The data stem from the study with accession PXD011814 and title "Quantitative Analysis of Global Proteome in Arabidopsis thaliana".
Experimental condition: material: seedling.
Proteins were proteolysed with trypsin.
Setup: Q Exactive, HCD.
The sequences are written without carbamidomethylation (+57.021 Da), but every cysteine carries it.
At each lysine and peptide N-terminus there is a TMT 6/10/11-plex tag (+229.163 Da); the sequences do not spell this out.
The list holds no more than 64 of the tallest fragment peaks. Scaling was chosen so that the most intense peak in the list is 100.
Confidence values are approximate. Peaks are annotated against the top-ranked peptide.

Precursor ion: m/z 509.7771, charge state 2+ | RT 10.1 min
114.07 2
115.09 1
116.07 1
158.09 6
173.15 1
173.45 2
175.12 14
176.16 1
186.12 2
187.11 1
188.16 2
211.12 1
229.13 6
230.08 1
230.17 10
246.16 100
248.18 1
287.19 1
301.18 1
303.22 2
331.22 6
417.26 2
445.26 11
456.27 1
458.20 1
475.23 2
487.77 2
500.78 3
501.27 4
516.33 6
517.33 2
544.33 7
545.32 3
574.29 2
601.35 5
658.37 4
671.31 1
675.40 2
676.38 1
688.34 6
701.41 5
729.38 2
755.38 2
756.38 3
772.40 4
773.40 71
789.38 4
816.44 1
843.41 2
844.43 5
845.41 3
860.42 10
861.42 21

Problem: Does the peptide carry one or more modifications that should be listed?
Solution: No modification to report.

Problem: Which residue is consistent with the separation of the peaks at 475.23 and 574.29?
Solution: Here the gap is 99.06, a match for valine (V) with its residue mass of 99.07.

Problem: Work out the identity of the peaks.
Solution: 175.12 y1 +R; 246.16 y2 +A; 475.23 y5 +GGD; 574.29 y6 +V; 688.34 y7 +N; 331.22 b1 +T; 445.26 b2 +N; 544.33 b3 +V; 601.35 b4 +G; 658.37 b5 +G; 773.40 b6 +D; 158.09 y1-NH3; 229.13 y2-NH3; 458.20 y5-NH3; 671.31 y7-NH3; 755.38 b6-H2O; 756.38 b6-NH3; 303.22 a1; 417.26 a2; 516.33 a3; 500.78 precursor-H2O²⁺; 230.08 internal GGD; 230.17 tag ion

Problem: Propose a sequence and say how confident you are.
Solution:
1. TNVGGDAR: 99%

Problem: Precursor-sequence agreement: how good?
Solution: By calculation the m/z is 509.7776, which means an error of -0.9 ppm.

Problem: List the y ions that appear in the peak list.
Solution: y1, y2, y5, y6 and y7.

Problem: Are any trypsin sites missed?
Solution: The peptide contains none.